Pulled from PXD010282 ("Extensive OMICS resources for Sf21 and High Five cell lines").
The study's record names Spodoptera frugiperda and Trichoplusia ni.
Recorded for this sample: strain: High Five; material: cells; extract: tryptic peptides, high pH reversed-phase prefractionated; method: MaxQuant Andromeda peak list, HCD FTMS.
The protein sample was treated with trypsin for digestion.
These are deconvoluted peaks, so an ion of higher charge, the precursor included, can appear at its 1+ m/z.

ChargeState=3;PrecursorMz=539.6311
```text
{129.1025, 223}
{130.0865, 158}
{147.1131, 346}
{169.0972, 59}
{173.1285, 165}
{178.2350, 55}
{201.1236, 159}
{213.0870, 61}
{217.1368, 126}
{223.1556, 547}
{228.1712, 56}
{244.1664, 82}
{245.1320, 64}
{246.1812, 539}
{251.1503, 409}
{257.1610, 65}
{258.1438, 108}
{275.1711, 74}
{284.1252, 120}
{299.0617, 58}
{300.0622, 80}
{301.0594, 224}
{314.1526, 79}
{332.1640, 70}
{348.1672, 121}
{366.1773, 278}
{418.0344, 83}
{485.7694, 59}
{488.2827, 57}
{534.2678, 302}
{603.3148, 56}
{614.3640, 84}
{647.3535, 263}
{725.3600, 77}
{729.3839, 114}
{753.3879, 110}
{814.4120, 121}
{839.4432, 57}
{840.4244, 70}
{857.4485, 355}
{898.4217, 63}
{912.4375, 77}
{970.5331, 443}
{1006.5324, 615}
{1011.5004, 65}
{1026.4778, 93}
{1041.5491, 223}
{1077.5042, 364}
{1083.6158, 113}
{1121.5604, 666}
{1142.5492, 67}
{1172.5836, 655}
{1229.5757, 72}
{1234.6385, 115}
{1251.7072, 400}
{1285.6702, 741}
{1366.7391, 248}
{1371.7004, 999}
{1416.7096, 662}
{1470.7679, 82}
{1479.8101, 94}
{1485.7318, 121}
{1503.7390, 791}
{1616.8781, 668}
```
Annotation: y1 147.1131, y2 246.1812, y5 614.3640, y6 729.3839, y7 857.4485, y8 970.5331, y8(2+) 485.7694, y9 1083.6158, y11 1251.7072, y12 1366.7391, y13 1479.8101, b2 251.1503, b3 366.1773, b5 534.2678, b6 647.3535, b12 1371.7004, b13 1470.7679, y1-H2O 129.1025, y1-NH3 130.0865, y2-H2O 228.1712, y7-H2O 839.4432, y7-NH3 840.4244, b3-H2O 348.1672, a2 223.1556, precursor 1616.8781, PA internal 169.0972, DP internal 213.0870, DPA internal 284.1252
Ranking:
1. HIDPAILQDRPDVK	99%
PTMs: none; Formula: C71H117N21O22; Share of listed intensity explained: 50%; Bond coverage: 10 of 13; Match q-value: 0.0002; Species: Trichoplusia ni